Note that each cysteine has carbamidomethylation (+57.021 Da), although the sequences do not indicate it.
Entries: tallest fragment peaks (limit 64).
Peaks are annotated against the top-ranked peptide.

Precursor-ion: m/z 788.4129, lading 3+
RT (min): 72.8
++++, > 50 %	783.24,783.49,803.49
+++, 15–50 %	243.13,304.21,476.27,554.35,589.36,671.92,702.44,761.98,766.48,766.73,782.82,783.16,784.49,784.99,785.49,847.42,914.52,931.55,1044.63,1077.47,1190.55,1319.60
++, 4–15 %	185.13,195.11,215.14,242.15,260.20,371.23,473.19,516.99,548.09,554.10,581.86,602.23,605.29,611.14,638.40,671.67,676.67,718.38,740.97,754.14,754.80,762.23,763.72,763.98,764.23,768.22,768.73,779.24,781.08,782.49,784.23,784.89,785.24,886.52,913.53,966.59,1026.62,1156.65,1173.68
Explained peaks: 260.20 (y2) | 476.27 (y4) | 589.36 (y5) | 702.44 (y6) | 803.49 (y7) | 931.55 (y8) | 1044.63 (y9) | 185.13 (b2) | 605.29 (b6) | 718.38 (b7) | 847.42 (b8) | 1077.47 (b10) | 1190.55 (b11) | 1319.60 (b12) | 371.23 (y3-H2O) | 913.53 (y8-H2O) | 914.52 (y8-NH3) | 1026.62 (y9-H2O) | 1156.65 (y10-NH3) | 473.19 (int LEN[Deamidated]D)
Hits:
1. LAAGYELEN[Deamidated]DLELQTLLSELK 95%
Mods: deamidation on N9
Backbone bonds with an ion: 13 of 20
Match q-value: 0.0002
Residues whose order the peaks leave open: L1-A2, A3-E6, N9-D10, S18-E19, L20-K21

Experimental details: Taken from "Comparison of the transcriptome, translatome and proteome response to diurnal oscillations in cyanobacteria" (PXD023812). Species of origin: Synechocystis sp. PCC 6803 substr. GT-I. Bead-beating lysis in 8 M urea/TEAB, DTT/CAA reduction-alkylation, Lys-C then trypsin digestion, C18 Sep-Pak cleanup; nanoLC on 50 cm C18 column, 90 min gradient, Q Exactive HF data-dependent Top 8 acquisition. Sample details: strain: PCC 6803 substrain GT-I; material: cells; medium: BG-11; setting: turbidostat photobioreactor, artificial day-night light regime, 7% CO2. The protease here was trypsin. Acquisition: HCD on Q Exactive HF.